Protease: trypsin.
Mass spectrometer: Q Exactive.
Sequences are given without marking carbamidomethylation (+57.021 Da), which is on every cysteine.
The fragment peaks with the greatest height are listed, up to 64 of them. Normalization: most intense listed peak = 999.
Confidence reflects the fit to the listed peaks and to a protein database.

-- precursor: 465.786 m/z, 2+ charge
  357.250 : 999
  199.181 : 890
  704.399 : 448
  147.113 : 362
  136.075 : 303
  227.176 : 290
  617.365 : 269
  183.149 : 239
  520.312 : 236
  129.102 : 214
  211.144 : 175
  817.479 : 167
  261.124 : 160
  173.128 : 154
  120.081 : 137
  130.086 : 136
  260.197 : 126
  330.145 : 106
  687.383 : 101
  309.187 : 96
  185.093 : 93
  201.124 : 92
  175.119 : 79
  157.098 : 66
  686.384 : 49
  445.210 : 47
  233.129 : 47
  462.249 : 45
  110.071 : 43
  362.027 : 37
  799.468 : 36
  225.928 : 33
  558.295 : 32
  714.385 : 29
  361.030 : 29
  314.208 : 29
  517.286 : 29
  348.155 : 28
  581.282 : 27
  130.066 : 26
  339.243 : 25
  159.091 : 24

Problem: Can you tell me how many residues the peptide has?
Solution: It contains 8 residues.

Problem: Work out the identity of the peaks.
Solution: 129.102 = y1-18 | 130.086 = y1-17 | 136.075 = imm(Y) | 147.113 = y1 | 157.098 = internal SP-28 | 173.128 = internal LS-28 | 183.149 = internal PI-28 | 185.093 = internal SP | 199.181 = a2 | 201.124 = internal LS | 211.144 = internal PI | 227.176 = b2 | 233.129 = internal PY-28 | 260.197 = y2 | 261.124 = internal PY | 309.187 = y5^2 | 314.208 = b3 | 330.145 = internal SPY-18 | 348.155 = internal SPY | 357.250 = y3 | 445.210 = internal SPYP | 520.312 = y4 | 617.365 = y5 | 686.384 = y6-18 | 704.399 = y6 | 799.468 = y7-18 | 817.479 = y7

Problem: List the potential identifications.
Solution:
1) ILSPYPIK	0.99

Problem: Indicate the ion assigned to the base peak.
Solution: mz=357.250; ion=y3; description=the last 3 residues (PIK), charge 1+

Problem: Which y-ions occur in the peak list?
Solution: y1, y2, y3, y4, y5, y6 and y7.

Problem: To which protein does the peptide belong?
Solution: Dolichyl-diphosphooligosaccharide--protein glycosyltransferase subunit 1 (LOC101250991, A0A3Q7HHX7), residues 185 to 192.